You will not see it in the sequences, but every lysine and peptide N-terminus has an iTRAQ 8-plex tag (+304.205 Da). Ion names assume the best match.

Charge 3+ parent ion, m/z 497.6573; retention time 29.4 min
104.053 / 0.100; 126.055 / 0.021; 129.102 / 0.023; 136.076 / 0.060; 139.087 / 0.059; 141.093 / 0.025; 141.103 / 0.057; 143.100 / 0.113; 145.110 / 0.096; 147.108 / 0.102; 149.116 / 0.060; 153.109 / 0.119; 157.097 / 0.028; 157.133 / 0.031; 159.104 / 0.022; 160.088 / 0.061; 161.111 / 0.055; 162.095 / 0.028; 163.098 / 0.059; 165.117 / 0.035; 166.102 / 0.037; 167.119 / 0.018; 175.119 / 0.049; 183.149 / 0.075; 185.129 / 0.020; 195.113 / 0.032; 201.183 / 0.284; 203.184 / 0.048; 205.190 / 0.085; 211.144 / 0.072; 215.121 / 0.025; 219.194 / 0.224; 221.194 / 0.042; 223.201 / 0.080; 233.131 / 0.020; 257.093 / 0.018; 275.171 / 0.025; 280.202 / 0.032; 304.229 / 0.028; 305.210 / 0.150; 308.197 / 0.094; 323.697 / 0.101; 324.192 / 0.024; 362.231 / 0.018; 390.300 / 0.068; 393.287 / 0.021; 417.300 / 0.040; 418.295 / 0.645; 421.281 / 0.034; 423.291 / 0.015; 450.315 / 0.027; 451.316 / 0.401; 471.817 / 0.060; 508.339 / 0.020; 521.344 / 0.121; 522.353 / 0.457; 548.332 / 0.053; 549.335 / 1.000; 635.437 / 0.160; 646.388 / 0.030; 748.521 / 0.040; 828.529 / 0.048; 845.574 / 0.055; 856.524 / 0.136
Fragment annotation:
| m/z | ion |
|---|---|
| 451.316 | y1 |
| 522.353 | y2 |
| 635.437 | y3 |
| 748.521 | y4 |
| 845.574 | y5 |
| 423.291 | y5^2 |
| 471.817 | y6^2 |
| 418.295 | b1 |
| 549.335 | b2 |
| 646.388 | b3 |
| 856.524 | b5 |
| 390.300 | a1 |
| 521.344 | a2 |
| 828.529 | a5 |
| 157.133 | IA-28 internal |
| 167.119 | PP-28 internal |
| 183.149 | PL-28 internal |
| 185.129 | IA internal |
| 195.113 | PP internal |
| 211.144 | PL internal |
| 308.197 | PPL internal |
| 421.281 | PPLI internal |
| 104.053 | imm(M) |
| 305.210 | intact tag |
Matches:
1) LMPPLIAK (near certain)
PTMs: only the fixed ones; Formula: C56[13C]14H123N15[15N]2O15S; Calculated mass: 1489.9516 Da; Precursor mass error: -1.0 ppm; Matched intensity: 62%; Backbone bonds with an ion: 7 of 7; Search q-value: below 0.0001

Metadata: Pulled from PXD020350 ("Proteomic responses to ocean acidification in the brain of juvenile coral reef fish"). Organism: Acanthochromis polyacanthus. Sample conditions: material: whole brain; time: juvenile, 5 weeks old; extract: protein, tryptic peptides, SCX fractionated; mixed channels: control and elevated CO2 (short-term, long-term, inter-generational) for sensitive and tolerant parental phenotypes. Protein cleavage by trypsin. The spectra were recorded on Q Exactive HF.